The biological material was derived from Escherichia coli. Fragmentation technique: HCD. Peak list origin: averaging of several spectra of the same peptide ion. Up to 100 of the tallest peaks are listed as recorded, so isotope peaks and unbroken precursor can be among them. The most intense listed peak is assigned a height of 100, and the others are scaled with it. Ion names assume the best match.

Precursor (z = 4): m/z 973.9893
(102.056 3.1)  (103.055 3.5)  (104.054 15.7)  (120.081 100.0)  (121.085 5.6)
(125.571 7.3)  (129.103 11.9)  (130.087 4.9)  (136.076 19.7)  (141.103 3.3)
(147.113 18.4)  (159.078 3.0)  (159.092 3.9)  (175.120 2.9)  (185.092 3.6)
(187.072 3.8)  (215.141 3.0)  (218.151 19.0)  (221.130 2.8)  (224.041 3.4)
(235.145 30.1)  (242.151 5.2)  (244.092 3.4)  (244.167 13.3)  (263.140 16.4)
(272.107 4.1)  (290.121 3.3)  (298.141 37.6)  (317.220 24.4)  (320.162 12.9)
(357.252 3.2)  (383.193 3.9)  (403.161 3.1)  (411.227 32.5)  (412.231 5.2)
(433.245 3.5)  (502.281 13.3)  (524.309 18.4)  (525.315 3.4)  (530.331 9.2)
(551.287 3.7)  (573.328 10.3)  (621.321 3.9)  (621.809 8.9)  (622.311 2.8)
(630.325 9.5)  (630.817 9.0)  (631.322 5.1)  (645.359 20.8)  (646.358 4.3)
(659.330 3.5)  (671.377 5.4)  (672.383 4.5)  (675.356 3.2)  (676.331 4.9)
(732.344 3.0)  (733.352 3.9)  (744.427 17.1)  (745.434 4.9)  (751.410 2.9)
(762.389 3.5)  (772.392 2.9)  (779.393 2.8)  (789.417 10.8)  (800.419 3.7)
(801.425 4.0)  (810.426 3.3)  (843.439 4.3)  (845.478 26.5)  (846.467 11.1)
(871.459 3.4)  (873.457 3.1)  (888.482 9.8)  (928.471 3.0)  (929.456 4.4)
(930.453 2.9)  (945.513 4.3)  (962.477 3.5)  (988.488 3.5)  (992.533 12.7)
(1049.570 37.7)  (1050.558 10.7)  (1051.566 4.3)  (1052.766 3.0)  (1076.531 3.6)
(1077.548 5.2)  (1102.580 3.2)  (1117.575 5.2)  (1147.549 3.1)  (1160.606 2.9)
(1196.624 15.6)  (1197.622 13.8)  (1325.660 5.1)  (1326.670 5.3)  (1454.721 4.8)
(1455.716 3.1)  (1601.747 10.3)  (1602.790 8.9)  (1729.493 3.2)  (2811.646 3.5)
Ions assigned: 147.113 (y1 +K); 218.151 (y2 +A); 317.220 (y3 +V); 530.331 (y5 +NV); 645.359 (y6 +D); 744.427 (y7 +V); 845.478 (y8 +T); 992.533 (y9 +F); 1049.570 (y10 +G); 1196.624 (y11 +F); 1325.660 (y12 +E); 1454.721 (y13 +E); 263.140 (b2 +YV); 320.162 (b3 +G); 433.245 (b4 +L); 675.356 (b7 +NGA); 129.103 (y1-H2O); 130.087 (y1-NH3); 235.145 (a2); 159.078 (internal SA); 187.072 (internal GE); 242.151 (internal GAI); 272.107 (internal GMT-H2O); 290.121 (internal GMT); 298.141 (internal PAE); 411.227 (internal PAEL); 524.309 (internal PAELL); 671.377 (internal PAELLF); 102.056 (imm. E); 104.054 (imm. M); 120.081 (imm. F); 136.076 (imm. Y); 121.085 (imm. F 13C); 412.231 (internal PAEL 13C); 525.315 (internal PAELL 13C); 646.358 (y6 13C); 672.383 (internal PAELLF 13C); 745.434 (y7 13C); 846.467 (y8 13C); 1050.558 (y10 13C); 1051.566 (y10 13C2); 1197.622 (y11 13C); 1326.670 (y12 13C); 1455.716 (y13 13C)
Rank 1: YVGLNGAIVGMTTFGESAPAELLFEEFGFTVDNVVAK
Chance of being right: 99%
Modified residues: none; Monoisotopic mass: 3891.9281 Da; From protein: Transketolase 1 (tktA, P27302)